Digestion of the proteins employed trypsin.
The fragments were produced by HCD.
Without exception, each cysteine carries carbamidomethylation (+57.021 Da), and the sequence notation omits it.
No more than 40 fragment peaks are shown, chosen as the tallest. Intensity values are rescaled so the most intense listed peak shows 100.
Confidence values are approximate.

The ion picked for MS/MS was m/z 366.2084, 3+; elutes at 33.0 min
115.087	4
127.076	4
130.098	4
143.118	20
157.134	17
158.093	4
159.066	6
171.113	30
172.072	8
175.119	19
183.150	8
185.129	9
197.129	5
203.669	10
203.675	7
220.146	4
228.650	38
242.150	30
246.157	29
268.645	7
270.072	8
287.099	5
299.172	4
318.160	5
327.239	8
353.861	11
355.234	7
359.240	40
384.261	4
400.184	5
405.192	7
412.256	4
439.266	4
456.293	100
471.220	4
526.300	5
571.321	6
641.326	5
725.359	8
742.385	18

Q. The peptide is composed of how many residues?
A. It has 11 residues.

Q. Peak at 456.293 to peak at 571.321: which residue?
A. The gap equals 115.028 and corresponds to aspartate (D), which has a residue mass of 115.027.

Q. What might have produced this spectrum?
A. VAALGNDPLAR (prob. 0.99)

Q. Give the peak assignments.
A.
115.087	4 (none)
127.076	4 (none)
130.098	4 (none)
143.118	20 (a2)
157.134	17 (internal AL-CO)
158.093	4 (y1-NH3)
159.066	6 (none)
171.113	30 (b2)
172.072	8 (internal GN)
175.119	19 (y1)
183.150	8 (none)
185.129	9 (internal AL)
197.129	5 (none)
203.669	10 (none)
203.675	7 (none)
220.146	4 (none)
228.650	38 (y4(2+))
242.150	30 (b3)
246.157	29 (y2)
268.645	7 (none)
270.072	8 (none)
287.099	5 (internal GND)
299.172	4 (none)
318.160	5 (none)
327.239	8 (a4)
353.861	11 (none)
355.234	7 (b4)
359.240	40 (y3)
384.261	4 (a5)
400.184	5 (internal LGND)
405.192	7 (none)
412.256	4 (b5)
439.266	4 (y4-NH3)
456.293	100 (y4)
471.220	4 (none)
526.300	5 (b6)
571.321	6 (y5)
641.326	5 (b7)
725.359	8 (y7-NH3)
742.385	18 (y7)

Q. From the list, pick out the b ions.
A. b2, b3, b4, b5, b6 and b7.

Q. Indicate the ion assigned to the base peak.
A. Ion y4 is the peak at m/z 456.293: the last 4 residues (PLAR), charge 1+.